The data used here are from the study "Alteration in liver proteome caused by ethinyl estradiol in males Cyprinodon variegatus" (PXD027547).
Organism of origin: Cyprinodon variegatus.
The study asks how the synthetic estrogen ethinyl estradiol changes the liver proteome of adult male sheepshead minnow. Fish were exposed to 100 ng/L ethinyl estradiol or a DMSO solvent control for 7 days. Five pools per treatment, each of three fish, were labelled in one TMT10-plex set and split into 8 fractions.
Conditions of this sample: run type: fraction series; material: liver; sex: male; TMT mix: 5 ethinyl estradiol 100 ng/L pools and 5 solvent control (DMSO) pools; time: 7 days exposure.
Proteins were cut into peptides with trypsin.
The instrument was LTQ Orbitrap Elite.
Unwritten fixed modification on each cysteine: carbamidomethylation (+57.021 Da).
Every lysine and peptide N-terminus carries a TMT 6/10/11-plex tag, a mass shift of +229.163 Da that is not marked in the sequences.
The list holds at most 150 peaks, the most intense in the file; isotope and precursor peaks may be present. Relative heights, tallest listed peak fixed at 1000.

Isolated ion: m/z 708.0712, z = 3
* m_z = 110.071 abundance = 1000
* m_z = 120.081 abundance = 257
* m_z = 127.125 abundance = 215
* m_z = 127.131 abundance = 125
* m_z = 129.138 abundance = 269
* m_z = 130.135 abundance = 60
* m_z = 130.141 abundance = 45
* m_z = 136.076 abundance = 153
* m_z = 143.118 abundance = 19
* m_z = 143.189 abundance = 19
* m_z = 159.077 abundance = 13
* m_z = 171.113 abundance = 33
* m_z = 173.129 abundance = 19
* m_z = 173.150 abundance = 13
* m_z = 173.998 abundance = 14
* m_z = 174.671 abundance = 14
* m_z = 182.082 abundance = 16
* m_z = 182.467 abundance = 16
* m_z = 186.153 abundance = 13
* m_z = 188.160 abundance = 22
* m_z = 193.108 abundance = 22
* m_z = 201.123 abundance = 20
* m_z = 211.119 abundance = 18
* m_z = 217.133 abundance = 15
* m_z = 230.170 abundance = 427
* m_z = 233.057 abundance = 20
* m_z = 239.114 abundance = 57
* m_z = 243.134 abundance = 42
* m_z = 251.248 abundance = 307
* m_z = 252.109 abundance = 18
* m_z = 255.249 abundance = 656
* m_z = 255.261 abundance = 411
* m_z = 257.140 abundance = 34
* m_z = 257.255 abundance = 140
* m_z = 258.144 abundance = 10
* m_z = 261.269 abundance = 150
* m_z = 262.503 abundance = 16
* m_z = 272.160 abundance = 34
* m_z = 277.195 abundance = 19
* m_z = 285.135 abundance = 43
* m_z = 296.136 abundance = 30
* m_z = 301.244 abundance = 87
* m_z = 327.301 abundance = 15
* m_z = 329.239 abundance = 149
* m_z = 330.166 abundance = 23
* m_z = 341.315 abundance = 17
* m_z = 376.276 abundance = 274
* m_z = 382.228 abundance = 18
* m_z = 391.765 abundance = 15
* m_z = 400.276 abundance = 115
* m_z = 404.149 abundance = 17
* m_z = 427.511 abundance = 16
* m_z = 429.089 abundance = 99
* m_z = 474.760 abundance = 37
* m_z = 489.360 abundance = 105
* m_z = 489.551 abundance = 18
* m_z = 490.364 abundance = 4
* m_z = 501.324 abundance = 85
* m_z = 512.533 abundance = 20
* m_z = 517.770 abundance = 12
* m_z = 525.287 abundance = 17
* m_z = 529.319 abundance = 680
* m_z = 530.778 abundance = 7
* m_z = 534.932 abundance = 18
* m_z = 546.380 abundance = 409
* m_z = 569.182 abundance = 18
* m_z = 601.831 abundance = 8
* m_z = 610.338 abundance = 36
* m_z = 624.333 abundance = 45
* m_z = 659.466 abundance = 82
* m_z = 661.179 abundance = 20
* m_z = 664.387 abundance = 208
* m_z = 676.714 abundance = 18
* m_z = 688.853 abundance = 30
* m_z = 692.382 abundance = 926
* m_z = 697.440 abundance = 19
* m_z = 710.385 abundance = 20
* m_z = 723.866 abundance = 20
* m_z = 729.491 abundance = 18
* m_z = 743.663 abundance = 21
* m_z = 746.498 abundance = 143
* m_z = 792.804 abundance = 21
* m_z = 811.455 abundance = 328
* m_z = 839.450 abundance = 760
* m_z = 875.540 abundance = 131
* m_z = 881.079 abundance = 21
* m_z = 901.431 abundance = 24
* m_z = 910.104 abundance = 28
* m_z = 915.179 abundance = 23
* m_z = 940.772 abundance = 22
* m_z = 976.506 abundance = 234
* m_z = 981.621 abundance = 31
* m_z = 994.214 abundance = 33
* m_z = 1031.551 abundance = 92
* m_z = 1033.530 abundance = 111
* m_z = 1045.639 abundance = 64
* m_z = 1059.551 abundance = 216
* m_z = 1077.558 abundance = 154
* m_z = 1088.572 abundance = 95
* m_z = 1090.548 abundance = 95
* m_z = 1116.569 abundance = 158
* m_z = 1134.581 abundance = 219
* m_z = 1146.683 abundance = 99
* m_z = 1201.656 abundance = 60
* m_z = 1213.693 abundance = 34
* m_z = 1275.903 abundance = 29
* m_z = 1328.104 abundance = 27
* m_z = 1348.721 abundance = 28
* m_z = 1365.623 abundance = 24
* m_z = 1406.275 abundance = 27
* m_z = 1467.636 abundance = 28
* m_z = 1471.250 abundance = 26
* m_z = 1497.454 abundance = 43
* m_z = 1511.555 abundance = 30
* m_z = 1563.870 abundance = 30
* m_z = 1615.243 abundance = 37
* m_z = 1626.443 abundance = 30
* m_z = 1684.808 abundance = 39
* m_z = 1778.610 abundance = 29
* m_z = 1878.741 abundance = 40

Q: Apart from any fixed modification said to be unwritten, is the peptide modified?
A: No reportable modification.

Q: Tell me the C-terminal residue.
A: K, that is, lysine.

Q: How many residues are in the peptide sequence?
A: The peptide has 15 residues.

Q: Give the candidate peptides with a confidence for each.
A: VAEYFHTGLESLGLK
Probability correct: 99%

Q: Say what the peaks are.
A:
110.071  imm H
120.081  imm F
127.125  reporter ion
127.131  reporter ion
129.138  reporter ion
130.135  reporter ion
130.141  reporter ion
136.076  imm Y
143.118  internal-GL-CO
159.077  internal-TG
171.113  internal-GL
173.129  internal-SL-CO
201.123  internal-SL
211.119  internal-HT-CO
230.170  tag ion
239.114  internal-HT
243.134  internal-LE
257.140  internal-FH-CO
258.144  internal-SLG
272.160  internal-TGL
285.135  internal-FH
296.136  internal-HTG
301.244  a1
329.239  b1
330.166  internal-LES
376.276  y1
400.276  b2
489.360  y2
490.364  y2 M+1
501.324  a3
529.319  b3
546.380  y3
624.333  b9 2+
659.466  y4
664.387  a4
688.853  b10 2+
692.382  b4
746.498  y5
811.455  a5
839.450  b5
875.540  y6
976.506  b6
1045.639  y8
1059.551  b7-H2O
1077.558  b7
1116.569  b8-H2O
1134.581  b8
1146.683  y9